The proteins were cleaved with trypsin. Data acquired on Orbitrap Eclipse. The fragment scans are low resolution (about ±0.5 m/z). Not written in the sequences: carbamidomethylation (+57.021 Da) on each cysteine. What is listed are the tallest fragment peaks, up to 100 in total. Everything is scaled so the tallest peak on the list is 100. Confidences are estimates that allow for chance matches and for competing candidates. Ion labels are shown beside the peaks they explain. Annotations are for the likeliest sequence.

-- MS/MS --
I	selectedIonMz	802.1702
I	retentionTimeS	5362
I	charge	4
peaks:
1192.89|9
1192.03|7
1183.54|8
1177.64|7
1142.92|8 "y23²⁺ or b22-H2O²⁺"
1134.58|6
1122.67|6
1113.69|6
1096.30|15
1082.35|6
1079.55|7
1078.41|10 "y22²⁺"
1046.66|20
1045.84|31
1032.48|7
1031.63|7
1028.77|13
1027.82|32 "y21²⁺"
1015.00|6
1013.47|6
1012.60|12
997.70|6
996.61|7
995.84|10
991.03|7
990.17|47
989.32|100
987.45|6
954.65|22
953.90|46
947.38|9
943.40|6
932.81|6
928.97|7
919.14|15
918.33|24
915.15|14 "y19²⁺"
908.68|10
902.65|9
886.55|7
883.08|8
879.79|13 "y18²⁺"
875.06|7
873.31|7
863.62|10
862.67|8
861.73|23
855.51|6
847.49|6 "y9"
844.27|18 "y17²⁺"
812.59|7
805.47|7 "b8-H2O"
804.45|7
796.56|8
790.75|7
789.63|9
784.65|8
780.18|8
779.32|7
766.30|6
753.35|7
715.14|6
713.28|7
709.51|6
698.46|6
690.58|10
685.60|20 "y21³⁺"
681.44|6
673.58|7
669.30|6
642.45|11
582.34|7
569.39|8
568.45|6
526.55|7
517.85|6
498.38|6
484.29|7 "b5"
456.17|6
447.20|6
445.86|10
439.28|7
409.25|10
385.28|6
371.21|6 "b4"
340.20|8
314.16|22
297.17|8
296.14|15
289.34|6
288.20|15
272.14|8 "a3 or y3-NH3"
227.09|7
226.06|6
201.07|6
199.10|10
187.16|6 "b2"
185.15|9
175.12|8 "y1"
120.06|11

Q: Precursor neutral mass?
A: The m/z less the proton mass (1.00728), all multiplied by 4, is 3204.652 Da.

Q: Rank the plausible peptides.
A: VSLALPEIVETPQAAEETLRGPGGM[+15.9949]SGPLGGR [confident]

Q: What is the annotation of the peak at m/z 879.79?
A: m/z 879.79 represents y18²⁺, namely the last 18 residues (AEETLRGPGGMSGPLGGR), charge 2+.

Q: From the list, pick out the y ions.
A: y1, y9, y17, y18, y19, y21 and y22.

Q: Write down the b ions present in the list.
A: b2, b4 and b5.

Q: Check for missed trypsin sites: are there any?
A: 1 left uncut: after R20.